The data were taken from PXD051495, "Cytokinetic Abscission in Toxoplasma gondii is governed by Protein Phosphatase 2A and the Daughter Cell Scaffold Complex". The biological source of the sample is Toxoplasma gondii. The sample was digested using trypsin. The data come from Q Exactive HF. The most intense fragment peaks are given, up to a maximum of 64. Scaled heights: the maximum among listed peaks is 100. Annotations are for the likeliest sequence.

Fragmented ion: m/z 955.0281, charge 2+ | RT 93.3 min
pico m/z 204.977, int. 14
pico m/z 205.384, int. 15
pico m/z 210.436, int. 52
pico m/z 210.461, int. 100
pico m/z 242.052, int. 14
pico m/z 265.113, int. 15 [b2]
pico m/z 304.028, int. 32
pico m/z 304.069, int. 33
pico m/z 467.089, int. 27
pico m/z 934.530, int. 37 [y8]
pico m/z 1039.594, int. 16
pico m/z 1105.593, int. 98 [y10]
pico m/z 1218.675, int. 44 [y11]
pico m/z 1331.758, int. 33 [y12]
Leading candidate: YTEALLIGNPTALLYTR
How sure: 0.90
Also possible: none in contention
Modifications: none
Elemental formula: C88H141N21O26
Theoretical neutral mass: 1908.0357 Da
Error: +3.1 ppm
Share of listed intensity explained: 43%
Cleavages seen: 5 of 16
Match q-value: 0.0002
Neutral mass: 1908.042 Da